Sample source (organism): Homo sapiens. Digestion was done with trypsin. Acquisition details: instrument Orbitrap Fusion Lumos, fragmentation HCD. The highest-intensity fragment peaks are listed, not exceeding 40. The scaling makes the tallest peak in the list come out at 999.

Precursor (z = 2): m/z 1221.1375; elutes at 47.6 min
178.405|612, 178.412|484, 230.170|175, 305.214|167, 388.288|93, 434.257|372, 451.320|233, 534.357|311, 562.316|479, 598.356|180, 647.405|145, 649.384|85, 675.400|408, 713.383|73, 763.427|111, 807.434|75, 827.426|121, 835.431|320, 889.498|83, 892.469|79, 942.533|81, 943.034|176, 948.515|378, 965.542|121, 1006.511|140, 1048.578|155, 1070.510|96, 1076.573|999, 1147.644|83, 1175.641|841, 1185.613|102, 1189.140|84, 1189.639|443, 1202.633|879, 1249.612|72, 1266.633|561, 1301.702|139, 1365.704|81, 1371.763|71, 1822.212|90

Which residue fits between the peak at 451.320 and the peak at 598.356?
gap=147.036; residue=methionine (M) with oxidation; residue mass=147.035

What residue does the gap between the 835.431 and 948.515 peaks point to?
A difference of 113.084 is observed; it matches leucine or isoleucine (L/I), residue mass 113.084.

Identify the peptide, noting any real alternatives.
(tmtpro)-EQIC(cam)LQVPVNENDM(ox)K(tmtpro) - 99%

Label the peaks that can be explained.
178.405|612 [?], 178.412|484 [?], 230.170|175 [?], 305.214|167 [cleaved tag], 388.288|93 [?], 434.257|372 [b1], 451.320|233 [y1], 534.357|311 [y2-CH4SO], 562.316|479 [b2], 598.356|180 [y2], 647.405|145 [a3], 649.384|85 [y3-CH4SO], 675.400|408 [b3], 713.383|73 [y3], 763.427|111 [y4-CH4SO], 807.434|75 [a4], 827.426|121 [y4], 835.431|320 [b4], 889.498|83 [?], 892.469|79 [y5-CH4SO], 942.533|81 [?], 943.034|176 [?], 948.515|378 [b5], 965.542|121 [?], 1006.511|140 [y6-CH4SO], 1048.578|155 [a6], 1070.510|96 [y6], 1076.573|999 [b6], 1147.644|83 [a7], 1175.641|841 [b7], 1185.613|102 [?], 1189.140|84 [prec-CH4SO 2+], 1189.639|443 [?], 1202.633|879 [y8-CH4SO], 1249.612|72 [y8-NH3], 1266.633|561 [y8], 1301.702|139 [y9-CH4SO], 1365.704|81 [y9], 1371.763|71 [b9], 1822.212|90 [?]

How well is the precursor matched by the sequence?
The mass error is +0.7 ppm, as the calculated m/z is 1221.1366.

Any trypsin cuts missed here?
None present.